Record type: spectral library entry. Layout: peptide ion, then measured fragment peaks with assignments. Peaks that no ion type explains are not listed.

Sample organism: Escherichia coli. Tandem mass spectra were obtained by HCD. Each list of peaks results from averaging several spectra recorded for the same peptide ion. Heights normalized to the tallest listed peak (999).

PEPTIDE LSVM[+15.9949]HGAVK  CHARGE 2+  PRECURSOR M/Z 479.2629
110.072;240 immonium H
129.102;999 y1-H2O
130.086;556 y1-NH3
147.113;652 y1
173.129;456 a2
201.123;447 b2
374.242;179 y4
379.205;248 y7++
390.720;172 y8-CH4SO++
422.721;694 y8++
447.267;226 prec-CH4SO++
470.253;207 prec-H2O++
511.300;257 y5
594.336;231 y6-CH4SO
658.332;384 y6
693.400;214 y7-CH4SO
712.340;235 b7
757.398;337 y7
780.428;242 y8-CH4SO
811.410;205 b8
844.435;396 y8
Probability correct: 0.99